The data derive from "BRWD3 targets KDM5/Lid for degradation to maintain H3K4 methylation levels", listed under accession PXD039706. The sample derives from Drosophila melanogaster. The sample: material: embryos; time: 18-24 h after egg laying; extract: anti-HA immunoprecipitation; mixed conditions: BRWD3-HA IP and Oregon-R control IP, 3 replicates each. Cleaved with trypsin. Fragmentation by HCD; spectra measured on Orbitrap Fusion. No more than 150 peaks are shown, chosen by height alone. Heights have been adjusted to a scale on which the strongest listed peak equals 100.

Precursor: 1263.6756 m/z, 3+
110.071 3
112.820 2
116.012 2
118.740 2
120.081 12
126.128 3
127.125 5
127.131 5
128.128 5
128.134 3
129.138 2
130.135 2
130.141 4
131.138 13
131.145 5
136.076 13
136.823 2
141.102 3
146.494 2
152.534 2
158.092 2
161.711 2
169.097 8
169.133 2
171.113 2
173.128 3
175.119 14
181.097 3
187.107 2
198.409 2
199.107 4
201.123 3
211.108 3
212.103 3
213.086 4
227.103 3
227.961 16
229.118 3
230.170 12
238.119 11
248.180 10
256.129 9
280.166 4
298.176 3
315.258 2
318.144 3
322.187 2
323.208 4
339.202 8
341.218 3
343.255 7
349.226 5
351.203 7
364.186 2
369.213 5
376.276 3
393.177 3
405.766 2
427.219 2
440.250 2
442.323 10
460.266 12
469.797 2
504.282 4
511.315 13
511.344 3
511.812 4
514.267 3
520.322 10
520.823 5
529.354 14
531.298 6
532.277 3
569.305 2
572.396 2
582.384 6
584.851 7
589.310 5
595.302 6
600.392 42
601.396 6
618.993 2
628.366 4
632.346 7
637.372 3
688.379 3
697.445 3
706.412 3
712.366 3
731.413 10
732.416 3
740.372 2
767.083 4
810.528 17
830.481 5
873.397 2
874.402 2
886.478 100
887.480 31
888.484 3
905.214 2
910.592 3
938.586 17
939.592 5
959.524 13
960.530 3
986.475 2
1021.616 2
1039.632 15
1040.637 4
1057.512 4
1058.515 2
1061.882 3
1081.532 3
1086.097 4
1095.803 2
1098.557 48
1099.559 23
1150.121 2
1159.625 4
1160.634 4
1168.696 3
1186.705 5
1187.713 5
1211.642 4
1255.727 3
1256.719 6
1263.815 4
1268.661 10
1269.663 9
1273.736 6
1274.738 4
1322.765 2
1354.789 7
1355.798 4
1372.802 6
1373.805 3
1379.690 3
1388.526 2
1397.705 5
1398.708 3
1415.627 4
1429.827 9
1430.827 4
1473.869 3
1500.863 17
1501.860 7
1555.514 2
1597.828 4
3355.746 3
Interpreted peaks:
imm. F 120.081
tag reporter 126.128
tag reporter 127.125
tag reporter 127.131
tag reporter 128.128
tag reporter 128.134
tag reporter 129.138
tag reporter 130.135
tag reporter 130.141
tag reporter 131.138
tag reporter 131.145
imm. Y 136.076
int(AP-CO) 141.102
y1-NH3 158.092
int(AP) 169.097
int(GI) 171.113
int(SL-CO) 173.128
y1 175.119
int(PT-H2O) 181.097
int(VS) 187.107
int(PT) 199.107
int(SL) 201.123
int(VE-H2O) 211.108
int(PD) 213.086
int(VE) 229.118
cleaved tag 230.170
int(SAP-H2O) 238.119
int(SAP) 256.129
int(PTV-H2O) 280.166
int(PTV) 298.176
a1 315.258
int(PLQ) 339.202
b1 343.255
int(SLY) 364.186
int(SAPL) 369.213
int(PTVE) 427.219
int(PLQT) 440.250
b2 442.323
y3 460.266
b3-H2O 511.344
int(VEWV) 514.267
b3 529.354
int(PASLY) 532.277
a4 572.396
b4-H2O 582.384
y4 589.310
b4 600.392
b4 13C 601.396
y5 688.379
b5 697.445
int(PTVEWV) 712.366
y13-NH3^2 740.372
b6 810.528
y7 886.478
y7 13C 887.480
y7 13C2 888.484
a7 910.592
b7 938.586
b7 13C 939.592
b8-H2O 1021.616
b8 1039.632
b8 13C 1040.637
y9-NH3 1081.532
y9 1098.557
y9 13C 1099.559
b9-H2O 1168.696
b9 1186.705
b9 13C 1187.713
y10 1211.642
b10-H2O 1255.727
b10-NH3 1256.719
y11 1268.661
y11 13C 1269.663
b10 1273.736
b10 13C 1274.738
b11-H2O 1354.789
b11-H2O 13C 1355.798
b11 1372.802
b11 13C 1373.805
y12-H2O 1379.690
y12 1397.705
y12 13C 1398.708
b12 1429.827
b12 13C 1430.827
b13 1500.863
b13 13C 1501.860
y14 1597.828
Leading candidate: [TMT6plex]-IVSAPLQTFSVGAPASLYC[Carbamidomethyl]TVEGIPDPTVEWVR (fairly confident)
PTMs: a TMT 6/10/11-plex tag on the N-terminus and carbamidomethylation on C19
Molecular formula: C170[13C]4H271N40[15N]O51S
Calculated monoisotopic mass: 3787.9698 Da
Precursor error: +9.3 ppm
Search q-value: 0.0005
Organism: Drosophila melanogaster
Order taken from the database: P14-C19, T20-V21, P25-D26, P27-T28, W31-V32